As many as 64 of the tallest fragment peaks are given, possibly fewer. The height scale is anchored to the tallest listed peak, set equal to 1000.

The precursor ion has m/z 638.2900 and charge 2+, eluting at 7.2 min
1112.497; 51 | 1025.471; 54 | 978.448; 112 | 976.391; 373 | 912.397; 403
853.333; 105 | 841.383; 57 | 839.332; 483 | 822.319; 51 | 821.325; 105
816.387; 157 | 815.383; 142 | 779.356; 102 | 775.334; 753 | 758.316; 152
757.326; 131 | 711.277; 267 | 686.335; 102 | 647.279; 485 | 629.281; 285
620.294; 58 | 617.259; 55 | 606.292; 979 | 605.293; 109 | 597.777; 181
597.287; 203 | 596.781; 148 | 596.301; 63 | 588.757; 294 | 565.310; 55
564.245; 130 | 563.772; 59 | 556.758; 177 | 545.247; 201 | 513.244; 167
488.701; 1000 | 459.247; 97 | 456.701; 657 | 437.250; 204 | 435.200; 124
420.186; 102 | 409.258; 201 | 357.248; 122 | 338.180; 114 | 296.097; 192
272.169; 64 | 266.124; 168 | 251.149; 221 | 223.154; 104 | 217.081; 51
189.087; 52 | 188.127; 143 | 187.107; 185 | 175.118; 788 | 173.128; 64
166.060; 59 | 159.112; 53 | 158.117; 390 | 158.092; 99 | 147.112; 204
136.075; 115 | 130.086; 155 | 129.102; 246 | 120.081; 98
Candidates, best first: {"VSIHQM[Oxidation]EMER": 0.99}
Modified residues: oxidation on M6
Formula: C51H86N16O18S2
Monoisotopic mass: 1274.5747 Da
Error: -7.3 ppm
Cleavages seen: 8 of 9
Protein's organism: Homo sapiens
Observed mass: 1274.565 Da
Order taken from the database: M8-E9
Fragment matches:
  175.118 y1+
  435.200 y3+
  564.245 y4+
  711.277 y5+
  839.332 y6+
  976.391 y7+
  488.701 y7++
  545.247 y8++
  588.757 y9++
  187.107 b2+
  437.250 b4+
  565.310 b5+
  841.383 b7+
  158.092 y1-NH3+
  647.279 y5-CH4SO+
  775.334 y6-CH4SO+
  821.325 y6-H2O+
  912.397 y7-CH4SO+
  456.701 y7-CH4SO++
  513.244 y8-CH4SO++
  556.758 y9-CH4SO++
  159.112 a2+
  606.292 precursor-CH4SO++
  629.281 precursor-H2O++
  338.180 int(SIH)

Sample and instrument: Organism: Homo sapiens. Digestion was done with trypsin. Fragmented using HCD.